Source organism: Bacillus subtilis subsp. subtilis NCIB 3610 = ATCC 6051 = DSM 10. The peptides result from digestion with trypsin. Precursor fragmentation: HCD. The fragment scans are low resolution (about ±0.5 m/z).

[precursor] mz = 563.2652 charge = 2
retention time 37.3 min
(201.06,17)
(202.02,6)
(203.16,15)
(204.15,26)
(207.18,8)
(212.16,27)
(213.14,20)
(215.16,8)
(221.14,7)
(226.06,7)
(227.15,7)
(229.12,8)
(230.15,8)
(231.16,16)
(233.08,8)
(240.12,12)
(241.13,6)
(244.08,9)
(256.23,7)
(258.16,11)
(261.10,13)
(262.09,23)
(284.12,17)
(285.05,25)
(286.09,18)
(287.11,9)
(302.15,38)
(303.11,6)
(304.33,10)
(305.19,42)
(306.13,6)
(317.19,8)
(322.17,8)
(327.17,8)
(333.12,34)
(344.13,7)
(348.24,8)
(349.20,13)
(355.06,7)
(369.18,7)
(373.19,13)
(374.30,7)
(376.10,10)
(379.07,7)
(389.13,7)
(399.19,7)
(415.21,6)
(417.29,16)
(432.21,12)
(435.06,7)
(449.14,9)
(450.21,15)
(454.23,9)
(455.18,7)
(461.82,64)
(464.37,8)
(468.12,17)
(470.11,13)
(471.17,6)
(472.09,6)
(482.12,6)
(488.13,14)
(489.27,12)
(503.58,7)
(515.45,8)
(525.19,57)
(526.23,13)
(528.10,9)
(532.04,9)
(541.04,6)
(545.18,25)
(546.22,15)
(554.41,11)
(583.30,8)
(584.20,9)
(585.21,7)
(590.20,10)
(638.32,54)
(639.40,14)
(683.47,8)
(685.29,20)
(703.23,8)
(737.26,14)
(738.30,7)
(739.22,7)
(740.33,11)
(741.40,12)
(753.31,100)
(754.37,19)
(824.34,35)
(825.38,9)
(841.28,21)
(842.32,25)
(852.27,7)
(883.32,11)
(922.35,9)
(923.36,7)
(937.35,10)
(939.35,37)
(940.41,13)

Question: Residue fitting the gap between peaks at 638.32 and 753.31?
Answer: A difference of 114.99 is observed; it matches aspartate (D), residue mass 115.03.

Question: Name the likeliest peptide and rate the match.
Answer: DAWDLGYTGK
ID confidence: secure, 99%

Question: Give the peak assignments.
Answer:
204.15  y2
305.19  y3
468.12  y4
525.19  y5
638.32  y6
753.31  y7
939.35  y8
373.19  b3
488.13  b4
922.35  b8
450.21  y4-H2O
355.06  b3-H2O
470.11  b4-H2O
554.41  parent-H2O 2+
526.23  y5 isotope
639.40  y6 isotope
754.37  y7 isotope
940.41  y8 isotope